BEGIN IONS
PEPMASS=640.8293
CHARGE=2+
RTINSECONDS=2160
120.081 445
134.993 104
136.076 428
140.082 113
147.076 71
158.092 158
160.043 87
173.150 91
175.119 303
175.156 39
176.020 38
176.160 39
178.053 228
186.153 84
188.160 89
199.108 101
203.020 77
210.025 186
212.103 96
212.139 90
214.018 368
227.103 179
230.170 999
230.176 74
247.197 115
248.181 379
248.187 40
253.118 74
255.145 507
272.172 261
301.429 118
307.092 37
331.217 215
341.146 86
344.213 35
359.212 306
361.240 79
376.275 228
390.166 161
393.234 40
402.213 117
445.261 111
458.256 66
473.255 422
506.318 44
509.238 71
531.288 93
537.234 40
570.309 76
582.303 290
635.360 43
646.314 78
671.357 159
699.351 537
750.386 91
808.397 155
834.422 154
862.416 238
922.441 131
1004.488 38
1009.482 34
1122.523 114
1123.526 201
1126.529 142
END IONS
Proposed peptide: (+229.16)-ENPEYFPR - 99%
Modified residues: a TMT 6/10/11-plex tag on the N-terminus; Molecular formula: C56[13C]4H86N13[15N]O17; Mass error: +3.2 ppm; Intensity explained: 63%; Backbone bonds with an ion: 7 of 7; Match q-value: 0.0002; Protein match: Mitochondrial dynamics protein MID51 (Mief1, Q8BGV8); Location: 236-243; Species: Mus musculus; Residues the ladder does not order: none
Assigned peaks:
230.170: tag ion
699.351: b4
255.145: y2-NH3
120.081: immonium F
136.076: immonium Y
473.255: b2
359.212: b1
175.119: y1
582.303: y4
272.172: y2
862.416: b5
331.217: a1
227.103: internal-PE
390.166: internal-PEY
671.357: a4
158.092: y1-NH3
808.397: y6
834.422: a5
922.441: y7
402.213: y3-NH3
445.261: a2
199.108: internal-PE-CO
212.103: internal-NP
341.146: internal-NPE
570.309: b3
537.234: internal-PEYF
1009.482: b6

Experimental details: Taxonomy: Mus musculus. Sample details: run type: fraction series; material: hippocampus; time: 12 months of age; extract: RIPA-insoluble fraction (8 M urea, 2% SDS); tmt mix: wild type and N40K transgenic; fraction: 25. Digest: trypsin. Acquired on Q Exactive HF with HCD.